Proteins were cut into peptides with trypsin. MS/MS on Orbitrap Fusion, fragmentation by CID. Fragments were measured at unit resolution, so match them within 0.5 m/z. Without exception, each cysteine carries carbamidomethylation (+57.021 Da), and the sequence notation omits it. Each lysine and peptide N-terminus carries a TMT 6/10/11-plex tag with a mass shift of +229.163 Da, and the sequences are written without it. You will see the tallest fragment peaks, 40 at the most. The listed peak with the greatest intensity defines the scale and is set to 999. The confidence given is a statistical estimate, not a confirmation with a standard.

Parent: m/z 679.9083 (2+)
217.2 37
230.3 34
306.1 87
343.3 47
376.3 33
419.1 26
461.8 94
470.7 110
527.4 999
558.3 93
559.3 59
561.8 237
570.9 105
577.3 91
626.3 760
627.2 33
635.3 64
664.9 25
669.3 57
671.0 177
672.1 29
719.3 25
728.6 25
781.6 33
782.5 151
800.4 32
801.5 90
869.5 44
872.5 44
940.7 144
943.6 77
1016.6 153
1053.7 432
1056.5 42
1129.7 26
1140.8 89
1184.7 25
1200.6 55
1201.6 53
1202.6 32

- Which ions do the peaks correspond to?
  {"306.1": "y3", "343.3": "b1", "419.1": "y4", "577.3": "y6", "669.3": "b5", "671.0": "precursor-H2O 2+", "782.5": "b6", "869.5": "b7", "940.7": "b8", "1016.6": "y11", "1053.7": "b9", "1140.8": "b10"}

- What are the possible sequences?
  1) ILGGVISAISEA: firm, 99%

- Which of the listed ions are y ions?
  y3, y4, y6 and y11.

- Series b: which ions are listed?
  b1, b5, b6, b7, b8, b9 and b10.

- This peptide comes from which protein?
  Calpain small subunit 1 (CAPNS1, P04632), residues 61 to 72.